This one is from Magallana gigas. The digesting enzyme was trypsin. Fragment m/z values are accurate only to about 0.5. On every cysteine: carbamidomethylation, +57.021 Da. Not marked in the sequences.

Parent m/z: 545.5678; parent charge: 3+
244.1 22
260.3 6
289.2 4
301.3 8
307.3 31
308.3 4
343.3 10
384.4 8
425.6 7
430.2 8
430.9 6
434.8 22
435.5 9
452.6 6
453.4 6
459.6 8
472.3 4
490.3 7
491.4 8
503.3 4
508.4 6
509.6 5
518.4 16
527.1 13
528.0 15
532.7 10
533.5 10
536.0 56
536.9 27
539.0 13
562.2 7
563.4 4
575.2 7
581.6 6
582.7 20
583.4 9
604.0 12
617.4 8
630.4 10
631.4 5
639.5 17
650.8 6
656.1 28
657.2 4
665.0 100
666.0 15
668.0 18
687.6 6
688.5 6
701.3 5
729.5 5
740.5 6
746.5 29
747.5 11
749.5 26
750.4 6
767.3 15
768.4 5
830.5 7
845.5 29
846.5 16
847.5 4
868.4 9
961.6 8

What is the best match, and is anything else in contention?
{"HYTLDHPDFSDCK": "99%"}

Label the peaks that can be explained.
301.3: b2 | 307.3: y2 | 434.8: y7²⁺ | 490.3: b8²⁺ | 503.3: y8²⁺ | 617.4: y10²⁺ | 630.4: b5 | 631.4: b5 M+1 | 656.1: b11-H2O²⁺ or y5 | 665.0: b11²⁺ | 668.0: y11²⁺ | 749.5: y12²⁺ | 767.3: b6 | 768.4: b6 M+1 | 868.4: y7

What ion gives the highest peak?
m/z: 665.0 | Ion: b11²⁺ | Description: the first 11 residues (HYTLDHPDFSD), charge 2+

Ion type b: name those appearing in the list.
b2, b5, b6, b8 and b11.

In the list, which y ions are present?
y2, y7, y8, y10, y11 and y12.